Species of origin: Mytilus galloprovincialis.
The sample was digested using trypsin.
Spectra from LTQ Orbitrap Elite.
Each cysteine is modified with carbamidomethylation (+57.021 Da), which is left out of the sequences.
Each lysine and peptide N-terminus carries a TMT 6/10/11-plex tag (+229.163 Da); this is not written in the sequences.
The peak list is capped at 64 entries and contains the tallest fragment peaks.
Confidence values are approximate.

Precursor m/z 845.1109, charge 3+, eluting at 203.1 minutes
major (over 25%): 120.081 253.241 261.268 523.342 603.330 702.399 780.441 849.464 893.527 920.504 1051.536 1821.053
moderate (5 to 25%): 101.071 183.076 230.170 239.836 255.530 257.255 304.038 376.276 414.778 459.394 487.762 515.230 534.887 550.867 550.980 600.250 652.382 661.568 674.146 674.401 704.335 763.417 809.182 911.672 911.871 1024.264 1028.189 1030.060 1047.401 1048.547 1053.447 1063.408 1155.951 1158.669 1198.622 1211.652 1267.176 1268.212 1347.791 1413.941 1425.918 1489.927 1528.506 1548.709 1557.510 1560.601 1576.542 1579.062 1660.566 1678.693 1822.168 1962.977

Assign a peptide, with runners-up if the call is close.
ATSNVFAMFDQAQIQEFK
Estimated probability: 0.99

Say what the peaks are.
920.504 b7; 702.399 b5; 120.081 F immonium; 603.330 b4; 849.464 b6; 893.527 y5; 1051.536 b8; 780.441 y4; 523.342 y2; 230.170 cleaved tag; 376.276 y1; 674.401 a5; 652.382 y3; 763.417 y4-NH3; 1198.622 b9; 101.071 Q immonium

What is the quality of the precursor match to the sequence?
The computed m/z is 845.1102; the error is therefore +0.8 ppm.

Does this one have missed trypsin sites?
It has none.

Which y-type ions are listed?
y1, y2, y3, y4 and y5.

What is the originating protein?
Myosin regulatory light chain 12 (MGAL_10B075508, A0A8B6H870), residues 18 to 35.